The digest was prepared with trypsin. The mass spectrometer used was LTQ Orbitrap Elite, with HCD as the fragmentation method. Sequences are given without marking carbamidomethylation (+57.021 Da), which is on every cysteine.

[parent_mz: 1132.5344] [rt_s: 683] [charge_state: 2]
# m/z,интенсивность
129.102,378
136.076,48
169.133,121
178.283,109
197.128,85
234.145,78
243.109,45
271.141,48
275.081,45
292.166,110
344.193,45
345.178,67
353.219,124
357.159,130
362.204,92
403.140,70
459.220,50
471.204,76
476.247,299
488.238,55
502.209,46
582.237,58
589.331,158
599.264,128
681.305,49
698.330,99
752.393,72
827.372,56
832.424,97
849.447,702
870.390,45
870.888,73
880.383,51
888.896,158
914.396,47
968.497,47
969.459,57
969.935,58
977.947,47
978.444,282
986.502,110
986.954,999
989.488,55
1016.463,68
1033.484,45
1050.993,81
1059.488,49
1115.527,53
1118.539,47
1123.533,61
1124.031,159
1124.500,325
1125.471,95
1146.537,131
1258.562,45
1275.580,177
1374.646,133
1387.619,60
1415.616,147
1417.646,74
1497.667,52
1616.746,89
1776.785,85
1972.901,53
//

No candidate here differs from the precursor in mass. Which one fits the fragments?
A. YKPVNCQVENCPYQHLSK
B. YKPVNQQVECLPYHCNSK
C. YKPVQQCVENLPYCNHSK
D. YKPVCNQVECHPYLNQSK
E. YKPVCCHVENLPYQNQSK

YKPVCNQVECHPYLNQSK, choice D. Matched b and y fragment ions: 13 for A, 8 for B, 8 for C, 21 for D and 11 for E.

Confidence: very strong
Explained peaks: 129.102: y1-H2O+, 136.076: Y immonium, 169.133: int. PV-CO, 197.128: int. PV, 234.145: y2+, 243.109: int. NQ, 275.081: int. CN, 292.166: b2+, 344.193: y3-H2O+, 345.178: y3-NH3+, 357.159: int. PVC, 362.204: y3+, 403.140: int. CNQ, 459.220: y4-NH3+, 471.204: int. PVCN, 476.247: y4+, 502.209: int. VCNQ, 589.331: y5+, 599.264: int. PVCNQ, 698.330: int. PVCNQV, 752.393: y6+, 832.424: y7-NH3+, 849.447: y7+, 880.383: y14-NH3++, 888.896: y14++, 968.497: y8-H2O+, 977.947: y16-H2O++, 978.444: y16-NH3++, 986.502: y8+, 986.954: y16++, 989.488: b8+, 1050.993: y17++, 1059.488: b17++, 1118.539: b9+, 1123.533: precursor-H2O++, 1124.031: precursor-NH3++, 1146.537: y9+, 1258.562: y10-NH3+, 1275.580: y10+, 1374.646: y11+, 1387.619: a11+, 1415.616: b11+, 1616.746: y13+, 1776.785: y14+, 1972.901: y16+